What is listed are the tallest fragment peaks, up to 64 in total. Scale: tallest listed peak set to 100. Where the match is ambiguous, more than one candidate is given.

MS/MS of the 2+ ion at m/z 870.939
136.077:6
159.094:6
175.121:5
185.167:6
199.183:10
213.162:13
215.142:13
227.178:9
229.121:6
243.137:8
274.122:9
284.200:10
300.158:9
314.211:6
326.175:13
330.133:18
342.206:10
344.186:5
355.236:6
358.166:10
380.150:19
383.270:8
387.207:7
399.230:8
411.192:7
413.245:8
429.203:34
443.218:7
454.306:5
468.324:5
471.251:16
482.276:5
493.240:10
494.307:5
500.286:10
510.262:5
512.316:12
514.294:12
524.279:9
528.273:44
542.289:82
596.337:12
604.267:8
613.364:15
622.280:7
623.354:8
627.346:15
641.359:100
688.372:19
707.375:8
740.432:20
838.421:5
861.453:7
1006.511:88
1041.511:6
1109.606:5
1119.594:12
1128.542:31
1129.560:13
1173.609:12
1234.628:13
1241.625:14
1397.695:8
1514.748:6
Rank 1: ELTYDLPAMTISSSGR 99%
Mods: none
Elemental formula: C74H121N19O27S
Calculated mass: 1739.8400 Da
Cleavages seen: 9 of 15
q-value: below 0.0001
Precursor neutral mass: 1739.863 Da
Residues the ladder does not order: E1-L2, P7-A8, T10-I11, S12-G15
Ion assignments:
136.077  imm Y
175.121  y1
215.142  a2
243.137  b2
326.175  b3-H2O
344.186  b3
380.150  int. TYD
493.240  y5
604.267  b5-H2O
622.280  b5
707.375  y7
838.421  y8
1006.511  y10
1119.594  y11
1234.628  y12
1397.695  y13
Probably co-isolated: LVAVALPQGDM(+15.99)ALNIAK, 2+, precursor 870.50. Ions: b2 213.162, b3 284.200, b4 383.270, b5 454.306, y11 1173.609

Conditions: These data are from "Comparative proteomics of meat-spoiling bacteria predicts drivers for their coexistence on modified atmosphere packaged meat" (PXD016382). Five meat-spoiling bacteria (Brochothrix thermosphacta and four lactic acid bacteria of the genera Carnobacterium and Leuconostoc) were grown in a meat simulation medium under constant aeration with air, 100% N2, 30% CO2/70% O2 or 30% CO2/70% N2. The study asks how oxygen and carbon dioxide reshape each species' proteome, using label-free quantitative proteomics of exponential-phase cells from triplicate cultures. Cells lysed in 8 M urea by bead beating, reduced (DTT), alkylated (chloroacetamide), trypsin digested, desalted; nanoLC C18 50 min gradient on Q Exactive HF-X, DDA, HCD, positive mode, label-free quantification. Recorded for this sample: material: bacterial cells; medium: meat simulation medium; time: exponential growth phase. Proteolysis: trypsin. The instrument was Q Exactive HF-X, and the fragmentation method was HCD.